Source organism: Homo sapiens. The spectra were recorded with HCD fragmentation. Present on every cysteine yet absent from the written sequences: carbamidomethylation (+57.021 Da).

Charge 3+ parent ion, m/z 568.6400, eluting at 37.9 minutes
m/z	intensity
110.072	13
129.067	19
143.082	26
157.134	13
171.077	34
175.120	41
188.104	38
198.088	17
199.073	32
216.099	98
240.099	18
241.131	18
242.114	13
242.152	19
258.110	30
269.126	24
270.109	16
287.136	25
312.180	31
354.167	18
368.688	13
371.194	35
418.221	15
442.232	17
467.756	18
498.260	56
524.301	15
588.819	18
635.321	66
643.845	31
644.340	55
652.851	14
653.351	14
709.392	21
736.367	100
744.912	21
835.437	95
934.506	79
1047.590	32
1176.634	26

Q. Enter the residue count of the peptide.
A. Peptide length = 14 residues.

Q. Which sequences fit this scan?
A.
1. NTAIQEIVVTHWHR (near certain)

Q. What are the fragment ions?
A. y1 at 175.120; y2 at 312.180; y3 at 498.260; y4 at 635.321; y5 at 736.367; y5²⁺ at 368.688; y6 at 835.437; y6²⁺ at 418.221; y7 at 934.506; y7²⁺ at 467.756; y8 at 1047.590; y8²⁺ at 524.301; y9 at 1176.634; y9²⁺ at 588.819; y10²⁺ at 652.851; y11²⁺ at 709.392; y12²⁺ at 744.912; b2 at 216.099; b3 at 287.136; y10-H2O²⁺ at 643.845; y10-NH3²⁺ at 644.340; b2-H2O at 198.088; b2-NH3 at 199.073; b3-H2O at 269.126; b3-NH3 at 270.109; a2 at 188.104; int(QE-H2O) at 240.099; int(IQ) at 242.152; int(QE) at 258.110; int(IQE) at 371.194; int(AIQE) at 442.232; imm H at 110.072; y10²⁺ M+1 at 653.351

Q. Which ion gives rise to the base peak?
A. m/z 736.367 is labelled y5, which refers to the last 5 residues (THWHR), charge 1+.

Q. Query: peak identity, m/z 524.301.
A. Assignment for m/z 524.301: y8²⁺, i.e. the last 8 residues (IVVTHWHR), charge 2+.